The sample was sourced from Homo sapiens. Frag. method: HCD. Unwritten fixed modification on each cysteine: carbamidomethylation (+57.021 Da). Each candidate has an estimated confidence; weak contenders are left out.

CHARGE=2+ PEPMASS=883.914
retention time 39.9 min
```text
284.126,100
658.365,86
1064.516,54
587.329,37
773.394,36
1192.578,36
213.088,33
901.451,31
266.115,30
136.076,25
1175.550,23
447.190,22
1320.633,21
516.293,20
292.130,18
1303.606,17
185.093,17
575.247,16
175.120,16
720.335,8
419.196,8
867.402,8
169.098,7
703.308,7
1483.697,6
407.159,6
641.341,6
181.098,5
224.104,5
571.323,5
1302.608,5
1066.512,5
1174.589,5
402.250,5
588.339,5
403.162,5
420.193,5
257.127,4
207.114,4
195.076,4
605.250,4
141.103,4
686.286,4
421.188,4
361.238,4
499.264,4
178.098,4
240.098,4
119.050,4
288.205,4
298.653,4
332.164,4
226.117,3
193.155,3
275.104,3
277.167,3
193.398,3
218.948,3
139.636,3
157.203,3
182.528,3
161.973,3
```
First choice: DPAYQQYQDAANNLR (99%)
Modified residues: none | Chemical formula: C75H111N23O27 | Monoisotopic mass: 1765.8020 Da | Backbone bonds with an ion: 13 of 14 | Protein match: Protein disulfide-isomerase A4 (PDIA4, P13667) | Protein positions: 317-331 | Neutral mass: 1765.813 Da | Residues whose order the peaks leave open: D1-P2
Assignments: 175.120 = y1, 288.205 = y2, 402.250 = y3, 516.293 = y4, 587.329 = y5, 658.365 = y6, 773.394 = y7, 901.451 = y8, 1064.516 = y9, 1192.578 = y10, 1320.633 = y11, 1483.697 = y12, 213.088 = b2, 284.126 = b3, 447.190 = b4, 575.247 = b5, 703.308 = b6, 499.264 = y4-NH3, 641.341 = y6-NH3, 1175.550 = y10-NH3, 1303.606 = y11-NH3, 195.076 = b2-H2O, 266.115 = b3-H2O, 686.286 = b6-NH3, 185.093 = a2, 419.196 = a4, 141.103 = int PA-CO, 169.098 = int PA, 257.127 = int QQ, 292.130 = int YQ, 332.164 = int PAY, 407.159 = int YQD, 136.076 = Imm-Y